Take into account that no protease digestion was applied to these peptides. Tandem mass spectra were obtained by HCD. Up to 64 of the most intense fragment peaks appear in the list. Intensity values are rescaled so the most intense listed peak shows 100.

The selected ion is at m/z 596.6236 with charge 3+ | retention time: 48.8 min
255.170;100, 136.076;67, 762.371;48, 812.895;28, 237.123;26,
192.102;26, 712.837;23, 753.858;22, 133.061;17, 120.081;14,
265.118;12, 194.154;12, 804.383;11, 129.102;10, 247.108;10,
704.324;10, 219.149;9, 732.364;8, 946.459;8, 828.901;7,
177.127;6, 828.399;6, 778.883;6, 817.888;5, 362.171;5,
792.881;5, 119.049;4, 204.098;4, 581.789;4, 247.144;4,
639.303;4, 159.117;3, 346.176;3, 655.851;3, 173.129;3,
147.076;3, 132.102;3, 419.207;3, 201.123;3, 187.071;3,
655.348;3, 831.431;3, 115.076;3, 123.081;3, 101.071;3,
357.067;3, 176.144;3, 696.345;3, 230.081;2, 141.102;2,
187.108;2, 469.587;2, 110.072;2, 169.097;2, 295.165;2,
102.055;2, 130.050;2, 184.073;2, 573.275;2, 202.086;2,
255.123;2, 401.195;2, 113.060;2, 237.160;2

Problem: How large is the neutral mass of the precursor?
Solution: The value is 1786.849 Da, the product of (m/z − 1.00728) and 3.

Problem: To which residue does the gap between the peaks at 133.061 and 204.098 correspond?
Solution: The distance between the peaks is 71.037, which fits the residue mass of alanine (A), 71.037.

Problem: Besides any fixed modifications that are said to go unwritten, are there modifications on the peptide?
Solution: No reportable modification.

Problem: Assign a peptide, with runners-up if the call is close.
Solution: YTVFDRDNNRVGFAN 99%

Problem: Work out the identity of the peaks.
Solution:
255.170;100 [?], 136.076;67 [immonium Y], 762.371;48 [y13(2+)], 812.895;28 [y14(2+)], 237.123;26 [a2],
192.102;26 [?], 712.837;23 [y12(2+)], 753.858;22 [y13-NH3(2+)], 133.061;17 [y1], 120.081;14 [immonium F],
265.118;12 [b2], 194.154;12 [?], 804.383;11 [y14-NH3(2+)], 129.102;10 [?], 247.108;10 [b2-H2O],
704.324;10 [y12-NH3(2+)], 219.149;9 [internal-VF-CO], 732.364;8 [?], 946.459;8 [?], 828.901;7 [b14(2+) M+1],
177.127;6 [?], 828.399;6 [b14(2+)], 778.883;6 [?], 817.888;5 [?], 362.171;5 [internal-VFD],
792.881;5 [b13(2+)], 119.049;4 [?], 204.098;4 [y2], 581.789;4 [y10(2+)], 247.144;4 [internal-VF],
639.303;4 [y11(2+)], 159.117;3 [?], 346.176;3 [b3-H2O], 655.851;3 [?], 173.129;3 [internal-TV-CO],
147.076;3 [?], 132.102;3 [?], 419.207;3 [internal-FDR], 201.123;3 [internal-TV], 187.071;3 [y2-NH3],
655.348;3 [?], 831.431;3 [?], 115.076;3 [?], 123.081;3 [?], 101.071;3 [?],
357.067;3 [?], 176.144;3 [?], 696.345;3 [?], 230.081;2 [?], 141.102;2 [?],
187.108;2 [?], 469.587;2 [?], 110.072;2 [?], 169.097;2 [?], 295.165;2 [?],
102.055;2 [?], 130.050;2 [?], 184.073;2 [?], 573.275;2 [y10-NH3(2+)], 202.086;2 [?],
255.123;2 [?], 401.195;2 [?], 113.060;2 [?], 237.160;2 [?]

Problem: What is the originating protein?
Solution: Cathepsin D (Ctsd, P18242), residues 392 to 406.